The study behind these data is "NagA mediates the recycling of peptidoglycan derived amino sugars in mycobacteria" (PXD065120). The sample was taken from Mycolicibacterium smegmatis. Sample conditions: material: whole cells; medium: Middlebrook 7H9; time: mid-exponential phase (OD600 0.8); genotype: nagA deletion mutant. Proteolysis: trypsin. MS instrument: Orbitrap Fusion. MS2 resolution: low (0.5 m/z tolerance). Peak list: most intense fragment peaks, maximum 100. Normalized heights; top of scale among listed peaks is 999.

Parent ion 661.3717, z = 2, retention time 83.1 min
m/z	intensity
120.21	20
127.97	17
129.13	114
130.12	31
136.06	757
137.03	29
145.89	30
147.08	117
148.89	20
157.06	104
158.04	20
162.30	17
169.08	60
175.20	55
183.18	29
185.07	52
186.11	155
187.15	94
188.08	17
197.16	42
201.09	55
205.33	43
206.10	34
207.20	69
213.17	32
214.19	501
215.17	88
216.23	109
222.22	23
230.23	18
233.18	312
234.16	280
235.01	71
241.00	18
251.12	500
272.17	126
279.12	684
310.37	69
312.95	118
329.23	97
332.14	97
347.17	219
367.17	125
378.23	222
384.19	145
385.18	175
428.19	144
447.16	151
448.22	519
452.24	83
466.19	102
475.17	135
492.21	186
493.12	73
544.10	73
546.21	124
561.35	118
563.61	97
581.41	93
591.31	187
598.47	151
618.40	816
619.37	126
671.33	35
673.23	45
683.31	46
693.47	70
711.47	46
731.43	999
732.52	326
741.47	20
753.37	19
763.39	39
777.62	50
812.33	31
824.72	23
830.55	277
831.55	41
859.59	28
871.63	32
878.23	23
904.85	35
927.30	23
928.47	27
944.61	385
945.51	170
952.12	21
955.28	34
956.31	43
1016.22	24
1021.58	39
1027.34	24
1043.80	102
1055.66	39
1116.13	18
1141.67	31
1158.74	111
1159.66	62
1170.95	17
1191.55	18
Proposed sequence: YDVNVIGITLSK - 99%
PTMs: none | Formula: C60H100N14O19 | Monoisotopic mass: 1320.7289 Da | Intensity explained: 55% | Cleavages seen: 11 of 11 | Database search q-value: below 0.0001 | Source protein: Methoxy mycolic acid synthase 1 (MSMEG_0913, A0QQX8) | Position in protein: 89-100 | Organism: Mycolicibacterium smegmatis | Precursor neutral mass: 1320.729 Da | Order not fixed by the main ion series: none
Matched peaks:
ion	m/z
y1	147.08
y2	234.16
y3	347.17
y4	448.22
y5	561.35
y6	618.40
y7	731.43
y8	830.55
y9	944.61
y10	1043.80
y11	1158.74
b2	279.12
b3	378.23
b4	492.21
b5	591.31
y1-H2O	129.13
y3-H2O	329.23
y11-NH3	1141.67
b4-NH3	475.17
a2	251.12
b4 M+1	493.12
y6 M+1	619.37
y7 M+1	732.52
y8 M+1	831.55
y9 M+1	945.51
y11 M+1	1159.66